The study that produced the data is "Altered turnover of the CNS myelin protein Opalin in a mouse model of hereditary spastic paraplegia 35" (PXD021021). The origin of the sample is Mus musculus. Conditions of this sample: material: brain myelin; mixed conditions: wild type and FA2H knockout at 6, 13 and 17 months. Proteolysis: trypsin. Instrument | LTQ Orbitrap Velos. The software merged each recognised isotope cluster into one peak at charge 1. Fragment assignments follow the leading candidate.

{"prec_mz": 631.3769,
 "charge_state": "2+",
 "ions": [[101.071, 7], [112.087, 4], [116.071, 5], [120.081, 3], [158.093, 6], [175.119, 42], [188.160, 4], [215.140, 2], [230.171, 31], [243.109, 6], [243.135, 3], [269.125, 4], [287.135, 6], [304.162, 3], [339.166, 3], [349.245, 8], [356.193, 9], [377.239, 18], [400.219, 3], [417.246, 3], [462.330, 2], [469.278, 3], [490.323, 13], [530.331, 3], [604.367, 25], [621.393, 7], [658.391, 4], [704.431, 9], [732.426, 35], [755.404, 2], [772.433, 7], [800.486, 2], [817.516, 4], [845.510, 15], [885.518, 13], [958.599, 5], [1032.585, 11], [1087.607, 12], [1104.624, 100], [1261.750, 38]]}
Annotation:
mz,ion
101.07,imm. Q
112.09,imm. R-NH3
120.08,imm. F
158.09,y1-NH3+
175.12,y1+
215.14,int. LE-CO
230.17,cleaved tag
243.11,int. NQ
243.14,int. LE
287.14,y2-NH3+
304.16,y2+
349.25,a1+
356.19,int. LNQ
377.24,b1+
400.22,y3-NH3+
417.25,y3+
462.33,a2+
469.28,int. LNQL
490.32,b2+
530.33,y4+
604.37,b3+
658.39,y5+
704.43,a4+
732.43,b4+
755.40,y6-NH3+
772.43,y6+
817.52,a5+
845.51,b5+
885.52,y7+
958.60,b6+
1261.75,precursor+
Assignment: (tmt)-FLNQLLER (firm, 99%)
Modifications: a TMT 6/10/11-plex tag on the N-terminus
Formula: C55[13C]4H97N14[15N]O15
Precursor error: -0.1 ppm
Bond coverage: 7 of 7
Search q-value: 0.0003
Taxon: Mus musculus
Observed mass: 1260.739 Da
Order not fixed by the main ion series: none